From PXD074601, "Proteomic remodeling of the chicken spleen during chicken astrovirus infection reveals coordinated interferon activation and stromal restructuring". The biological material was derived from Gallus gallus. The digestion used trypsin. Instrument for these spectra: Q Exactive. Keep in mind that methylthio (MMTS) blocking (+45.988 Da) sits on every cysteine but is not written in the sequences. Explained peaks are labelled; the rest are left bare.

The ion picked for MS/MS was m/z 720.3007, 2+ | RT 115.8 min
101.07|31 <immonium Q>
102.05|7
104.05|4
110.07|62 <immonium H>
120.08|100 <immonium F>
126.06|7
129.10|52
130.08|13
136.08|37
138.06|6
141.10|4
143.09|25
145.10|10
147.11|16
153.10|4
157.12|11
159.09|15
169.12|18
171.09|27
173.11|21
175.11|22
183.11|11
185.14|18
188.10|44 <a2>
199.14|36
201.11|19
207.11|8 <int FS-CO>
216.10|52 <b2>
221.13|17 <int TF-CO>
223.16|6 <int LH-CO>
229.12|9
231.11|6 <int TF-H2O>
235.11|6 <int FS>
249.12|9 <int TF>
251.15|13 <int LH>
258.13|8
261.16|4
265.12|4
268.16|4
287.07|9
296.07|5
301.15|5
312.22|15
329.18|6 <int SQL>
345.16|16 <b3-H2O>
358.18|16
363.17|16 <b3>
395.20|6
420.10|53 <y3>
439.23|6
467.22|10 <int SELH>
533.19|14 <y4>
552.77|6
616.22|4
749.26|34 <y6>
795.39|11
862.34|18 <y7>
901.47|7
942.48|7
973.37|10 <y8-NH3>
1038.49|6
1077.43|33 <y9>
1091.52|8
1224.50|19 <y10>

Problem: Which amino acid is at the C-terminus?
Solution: D, that is, aspartate.

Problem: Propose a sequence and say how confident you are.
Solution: NTFSQLSELHCD (confidence 0.99)

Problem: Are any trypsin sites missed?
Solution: Missed sites: 0.

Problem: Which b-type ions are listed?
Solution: b2 and b3.

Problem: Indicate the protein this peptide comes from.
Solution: Hemoglobin subunit beta (HBB, P02112), residues 84 to 95; number of other genes with the same peptide: 1.